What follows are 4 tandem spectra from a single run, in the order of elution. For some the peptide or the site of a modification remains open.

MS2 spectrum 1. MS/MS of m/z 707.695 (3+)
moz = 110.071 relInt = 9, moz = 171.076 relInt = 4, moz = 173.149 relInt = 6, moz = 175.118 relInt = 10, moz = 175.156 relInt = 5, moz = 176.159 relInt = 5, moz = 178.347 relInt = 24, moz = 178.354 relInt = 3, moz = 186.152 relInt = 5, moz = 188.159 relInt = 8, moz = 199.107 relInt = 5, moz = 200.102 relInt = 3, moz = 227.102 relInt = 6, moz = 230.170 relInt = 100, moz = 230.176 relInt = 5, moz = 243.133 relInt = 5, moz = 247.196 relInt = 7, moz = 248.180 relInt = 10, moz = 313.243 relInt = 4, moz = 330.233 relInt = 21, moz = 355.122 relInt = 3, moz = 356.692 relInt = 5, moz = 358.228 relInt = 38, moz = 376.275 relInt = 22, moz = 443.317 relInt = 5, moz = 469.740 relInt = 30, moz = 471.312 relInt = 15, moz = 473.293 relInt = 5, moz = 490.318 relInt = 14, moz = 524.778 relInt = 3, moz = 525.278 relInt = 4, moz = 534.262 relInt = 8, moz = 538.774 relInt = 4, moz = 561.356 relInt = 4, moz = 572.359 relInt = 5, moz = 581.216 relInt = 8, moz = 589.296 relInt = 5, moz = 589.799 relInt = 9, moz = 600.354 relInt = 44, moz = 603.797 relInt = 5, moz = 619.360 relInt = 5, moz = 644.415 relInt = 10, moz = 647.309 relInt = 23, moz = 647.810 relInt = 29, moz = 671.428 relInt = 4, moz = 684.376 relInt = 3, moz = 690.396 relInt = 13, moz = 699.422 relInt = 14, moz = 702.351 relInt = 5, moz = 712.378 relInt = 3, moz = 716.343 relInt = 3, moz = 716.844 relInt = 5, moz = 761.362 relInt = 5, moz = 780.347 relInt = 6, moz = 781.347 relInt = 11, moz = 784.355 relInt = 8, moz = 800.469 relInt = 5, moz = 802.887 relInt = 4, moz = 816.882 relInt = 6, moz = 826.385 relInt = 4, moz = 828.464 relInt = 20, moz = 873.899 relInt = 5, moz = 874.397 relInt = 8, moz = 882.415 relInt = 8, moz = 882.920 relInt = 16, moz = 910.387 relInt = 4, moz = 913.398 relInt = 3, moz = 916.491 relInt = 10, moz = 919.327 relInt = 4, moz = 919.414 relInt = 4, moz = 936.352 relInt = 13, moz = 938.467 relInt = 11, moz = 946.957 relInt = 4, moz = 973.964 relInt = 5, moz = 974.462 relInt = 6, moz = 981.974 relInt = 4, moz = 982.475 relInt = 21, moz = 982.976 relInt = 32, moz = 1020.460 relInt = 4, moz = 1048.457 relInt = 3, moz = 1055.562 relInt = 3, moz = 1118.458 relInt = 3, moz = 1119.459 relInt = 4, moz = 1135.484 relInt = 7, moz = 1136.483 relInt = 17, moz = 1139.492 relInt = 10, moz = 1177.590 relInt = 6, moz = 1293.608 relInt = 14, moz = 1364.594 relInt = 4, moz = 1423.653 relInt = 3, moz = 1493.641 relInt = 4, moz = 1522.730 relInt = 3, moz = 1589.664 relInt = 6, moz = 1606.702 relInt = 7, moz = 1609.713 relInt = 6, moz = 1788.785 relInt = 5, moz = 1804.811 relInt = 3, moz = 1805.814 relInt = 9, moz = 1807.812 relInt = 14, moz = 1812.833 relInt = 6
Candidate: unknown

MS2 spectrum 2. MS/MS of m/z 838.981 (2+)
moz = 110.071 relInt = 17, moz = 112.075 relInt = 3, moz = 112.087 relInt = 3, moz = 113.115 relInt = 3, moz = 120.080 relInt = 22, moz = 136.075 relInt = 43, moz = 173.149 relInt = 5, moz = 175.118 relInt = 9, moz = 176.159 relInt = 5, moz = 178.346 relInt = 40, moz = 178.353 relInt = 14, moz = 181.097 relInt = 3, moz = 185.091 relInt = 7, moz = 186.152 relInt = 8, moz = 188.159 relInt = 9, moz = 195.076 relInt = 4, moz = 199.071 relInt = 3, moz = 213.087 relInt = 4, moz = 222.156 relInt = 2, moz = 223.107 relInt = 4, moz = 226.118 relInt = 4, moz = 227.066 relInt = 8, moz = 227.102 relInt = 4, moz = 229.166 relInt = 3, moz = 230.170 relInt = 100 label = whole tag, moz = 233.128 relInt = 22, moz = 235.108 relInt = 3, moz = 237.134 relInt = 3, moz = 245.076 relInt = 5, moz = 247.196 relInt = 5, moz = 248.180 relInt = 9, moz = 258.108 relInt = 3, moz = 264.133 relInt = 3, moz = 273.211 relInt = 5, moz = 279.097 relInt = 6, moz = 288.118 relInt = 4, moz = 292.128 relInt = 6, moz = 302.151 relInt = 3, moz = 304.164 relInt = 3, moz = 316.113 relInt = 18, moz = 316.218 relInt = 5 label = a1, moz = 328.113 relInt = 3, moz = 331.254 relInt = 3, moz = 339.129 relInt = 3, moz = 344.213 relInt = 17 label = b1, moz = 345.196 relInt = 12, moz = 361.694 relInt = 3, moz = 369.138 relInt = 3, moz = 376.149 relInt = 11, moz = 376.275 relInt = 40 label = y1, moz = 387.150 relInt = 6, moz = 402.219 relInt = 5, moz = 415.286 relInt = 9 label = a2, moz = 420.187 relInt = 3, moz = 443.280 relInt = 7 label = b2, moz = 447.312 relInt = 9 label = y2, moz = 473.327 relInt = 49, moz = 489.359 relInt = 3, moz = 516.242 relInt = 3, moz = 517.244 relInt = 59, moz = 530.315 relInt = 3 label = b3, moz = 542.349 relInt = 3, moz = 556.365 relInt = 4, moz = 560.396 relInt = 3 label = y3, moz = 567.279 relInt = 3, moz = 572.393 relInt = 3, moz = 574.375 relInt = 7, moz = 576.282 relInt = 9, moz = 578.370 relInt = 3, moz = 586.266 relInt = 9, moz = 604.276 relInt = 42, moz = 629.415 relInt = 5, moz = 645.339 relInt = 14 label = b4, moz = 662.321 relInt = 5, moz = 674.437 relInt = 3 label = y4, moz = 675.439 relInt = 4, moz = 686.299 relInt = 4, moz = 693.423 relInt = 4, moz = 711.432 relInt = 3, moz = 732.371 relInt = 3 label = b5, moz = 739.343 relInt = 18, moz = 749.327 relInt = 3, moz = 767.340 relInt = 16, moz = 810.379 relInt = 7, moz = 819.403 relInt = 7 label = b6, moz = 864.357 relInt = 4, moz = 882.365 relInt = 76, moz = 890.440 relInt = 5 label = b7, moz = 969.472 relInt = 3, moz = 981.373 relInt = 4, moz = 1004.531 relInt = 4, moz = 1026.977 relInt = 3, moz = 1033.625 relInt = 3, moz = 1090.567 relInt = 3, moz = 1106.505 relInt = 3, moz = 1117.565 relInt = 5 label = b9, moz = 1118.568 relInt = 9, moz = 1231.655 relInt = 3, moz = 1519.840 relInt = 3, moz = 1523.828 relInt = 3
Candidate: [TMT6plex]-NVSDSSALNLAK[TMT6plex], probability 90%
Modifications: a TMT 6/10/11-plex tag on the N-terminus and a TMT 6/10/11-plex tag on K12 | Bond coverage: 11 of 11 | Protein match: Double-stranded RNA-specific adenosine deaminase (ADAR, P55265)

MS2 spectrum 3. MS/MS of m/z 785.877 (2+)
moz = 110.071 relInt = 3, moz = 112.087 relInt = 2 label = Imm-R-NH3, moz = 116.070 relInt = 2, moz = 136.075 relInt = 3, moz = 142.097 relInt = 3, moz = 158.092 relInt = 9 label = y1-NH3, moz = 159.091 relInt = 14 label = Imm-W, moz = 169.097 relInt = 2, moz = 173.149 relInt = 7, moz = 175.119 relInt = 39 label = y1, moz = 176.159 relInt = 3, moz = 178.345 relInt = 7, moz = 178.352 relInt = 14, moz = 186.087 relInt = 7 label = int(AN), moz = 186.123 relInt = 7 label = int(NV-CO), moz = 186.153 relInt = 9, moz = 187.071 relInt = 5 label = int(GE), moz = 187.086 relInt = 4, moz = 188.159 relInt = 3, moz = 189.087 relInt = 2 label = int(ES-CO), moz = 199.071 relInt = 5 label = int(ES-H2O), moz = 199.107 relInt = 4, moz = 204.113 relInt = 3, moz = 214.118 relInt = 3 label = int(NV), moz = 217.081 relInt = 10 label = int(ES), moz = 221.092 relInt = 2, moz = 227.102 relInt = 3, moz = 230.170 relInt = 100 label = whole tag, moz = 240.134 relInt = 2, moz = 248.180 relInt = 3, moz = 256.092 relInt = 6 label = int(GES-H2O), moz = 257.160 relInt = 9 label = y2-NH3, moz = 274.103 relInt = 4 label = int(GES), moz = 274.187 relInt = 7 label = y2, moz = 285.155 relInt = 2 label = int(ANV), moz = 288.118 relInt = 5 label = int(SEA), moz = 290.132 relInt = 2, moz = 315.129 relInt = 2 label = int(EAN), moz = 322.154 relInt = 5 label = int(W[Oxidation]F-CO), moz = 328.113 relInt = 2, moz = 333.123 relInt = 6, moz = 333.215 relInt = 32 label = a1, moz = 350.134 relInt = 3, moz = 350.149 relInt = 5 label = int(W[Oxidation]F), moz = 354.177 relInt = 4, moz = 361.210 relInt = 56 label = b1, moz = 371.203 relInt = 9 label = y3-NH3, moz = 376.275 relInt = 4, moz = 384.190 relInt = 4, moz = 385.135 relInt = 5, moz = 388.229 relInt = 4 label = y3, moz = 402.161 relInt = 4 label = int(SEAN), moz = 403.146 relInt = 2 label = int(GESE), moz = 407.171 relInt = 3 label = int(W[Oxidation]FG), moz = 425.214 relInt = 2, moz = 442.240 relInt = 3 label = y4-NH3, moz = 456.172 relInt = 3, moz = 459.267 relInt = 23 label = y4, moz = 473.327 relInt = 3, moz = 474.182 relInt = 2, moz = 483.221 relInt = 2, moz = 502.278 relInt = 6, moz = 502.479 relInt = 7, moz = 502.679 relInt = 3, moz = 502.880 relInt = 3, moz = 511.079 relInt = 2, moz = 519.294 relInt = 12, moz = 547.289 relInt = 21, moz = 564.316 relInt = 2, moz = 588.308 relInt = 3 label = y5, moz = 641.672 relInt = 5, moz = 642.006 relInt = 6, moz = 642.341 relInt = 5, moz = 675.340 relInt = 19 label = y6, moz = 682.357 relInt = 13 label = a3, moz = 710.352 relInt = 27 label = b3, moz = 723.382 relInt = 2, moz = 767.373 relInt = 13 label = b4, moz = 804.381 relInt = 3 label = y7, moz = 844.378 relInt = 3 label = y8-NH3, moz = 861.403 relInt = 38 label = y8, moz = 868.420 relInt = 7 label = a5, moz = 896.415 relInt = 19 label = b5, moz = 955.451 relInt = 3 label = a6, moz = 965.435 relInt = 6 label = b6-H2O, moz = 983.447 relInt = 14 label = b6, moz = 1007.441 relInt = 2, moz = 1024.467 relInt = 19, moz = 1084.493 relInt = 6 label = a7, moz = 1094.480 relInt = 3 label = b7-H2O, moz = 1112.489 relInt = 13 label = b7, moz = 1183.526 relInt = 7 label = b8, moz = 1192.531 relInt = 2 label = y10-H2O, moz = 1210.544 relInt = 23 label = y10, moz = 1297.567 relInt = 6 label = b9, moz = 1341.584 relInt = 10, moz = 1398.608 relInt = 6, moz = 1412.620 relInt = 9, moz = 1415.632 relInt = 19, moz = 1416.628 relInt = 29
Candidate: [TMT6plex]-MW[Oxidation]FGESEANVR, probability 99%
Modifications: a TMT 6/10/11-plex tag on the N-terminus and oxidation on W2 | Bond coverage: 9 of 10 | Protein match: Transitional endoplasmic reticulum ATPase (VCP, P55072)

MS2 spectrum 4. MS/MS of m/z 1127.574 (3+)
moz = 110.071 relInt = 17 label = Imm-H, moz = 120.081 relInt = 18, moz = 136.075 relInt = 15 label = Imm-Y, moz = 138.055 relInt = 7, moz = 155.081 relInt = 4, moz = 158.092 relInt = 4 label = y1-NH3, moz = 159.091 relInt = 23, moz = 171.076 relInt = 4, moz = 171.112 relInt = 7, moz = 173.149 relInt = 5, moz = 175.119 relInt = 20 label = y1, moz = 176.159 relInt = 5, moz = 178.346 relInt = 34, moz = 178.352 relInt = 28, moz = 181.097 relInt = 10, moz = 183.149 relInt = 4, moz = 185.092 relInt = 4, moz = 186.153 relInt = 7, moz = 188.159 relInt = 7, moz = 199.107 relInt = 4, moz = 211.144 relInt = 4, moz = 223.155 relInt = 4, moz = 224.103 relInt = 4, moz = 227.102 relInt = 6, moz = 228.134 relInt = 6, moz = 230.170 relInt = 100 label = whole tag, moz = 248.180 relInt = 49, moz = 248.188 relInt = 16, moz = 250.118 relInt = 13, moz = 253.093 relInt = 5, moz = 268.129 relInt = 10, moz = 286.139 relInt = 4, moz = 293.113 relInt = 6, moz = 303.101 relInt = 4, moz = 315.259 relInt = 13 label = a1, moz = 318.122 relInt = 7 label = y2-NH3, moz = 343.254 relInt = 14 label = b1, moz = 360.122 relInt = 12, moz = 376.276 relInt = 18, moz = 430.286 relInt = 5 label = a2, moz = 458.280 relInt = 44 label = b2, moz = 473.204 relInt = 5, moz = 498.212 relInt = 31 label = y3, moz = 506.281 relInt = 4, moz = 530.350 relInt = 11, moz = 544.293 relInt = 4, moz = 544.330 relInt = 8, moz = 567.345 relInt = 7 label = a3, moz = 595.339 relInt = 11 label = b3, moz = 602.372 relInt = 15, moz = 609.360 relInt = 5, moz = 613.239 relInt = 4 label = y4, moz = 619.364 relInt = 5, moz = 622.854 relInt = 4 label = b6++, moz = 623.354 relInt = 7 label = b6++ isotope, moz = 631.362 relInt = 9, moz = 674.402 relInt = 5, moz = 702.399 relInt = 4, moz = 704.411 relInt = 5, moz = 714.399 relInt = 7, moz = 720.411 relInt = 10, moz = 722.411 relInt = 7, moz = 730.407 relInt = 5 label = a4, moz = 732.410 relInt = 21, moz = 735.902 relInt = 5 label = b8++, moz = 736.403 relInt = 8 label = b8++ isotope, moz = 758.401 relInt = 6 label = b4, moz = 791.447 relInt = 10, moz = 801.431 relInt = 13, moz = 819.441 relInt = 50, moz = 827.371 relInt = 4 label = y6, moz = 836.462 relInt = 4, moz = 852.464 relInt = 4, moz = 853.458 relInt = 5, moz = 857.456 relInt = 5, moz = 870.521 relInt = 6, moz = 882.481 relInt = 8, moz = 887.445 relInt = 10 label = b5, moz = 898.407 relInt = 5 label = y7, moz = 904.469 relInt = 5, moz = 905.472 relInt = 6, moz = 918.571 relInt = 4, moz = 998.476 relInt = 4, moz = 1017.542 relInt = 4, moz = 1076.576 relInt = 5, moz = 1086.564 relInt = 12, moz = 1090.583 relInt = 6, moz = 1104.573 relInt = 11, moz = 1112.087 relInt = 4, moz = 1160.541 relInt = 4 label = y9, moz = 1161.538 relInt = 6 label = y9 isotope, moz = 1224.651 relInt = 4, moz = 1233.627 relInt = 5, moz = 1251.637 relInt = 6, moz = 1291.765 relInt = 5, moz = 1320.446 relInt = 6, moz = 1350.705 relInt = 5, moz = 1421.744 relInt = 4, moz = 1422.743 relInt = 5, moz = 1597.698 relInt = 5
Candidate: [TMT6plex]-LDHYEK[TMT6plex]PELSLGSYEYVATLDYC[Carbamidomethyl]R isolated at M+1, probability 99%
Modifications: a TMT 6/10/11-plex tag on the N-terminus, a TMT 6/10/11-plex tag on K6 and carbamidomethylation on C23 | Bond coverage: 13 of 23

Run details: The study's record names Homo sapiens and Mus musculus. The sample: material: patient-derived xenograft tumor; clinical group: ER-positive breast cancer; fraction: 04. Protease used: trypsin. MS instrument: LTQ Orbitrap | fragmentation: HCD.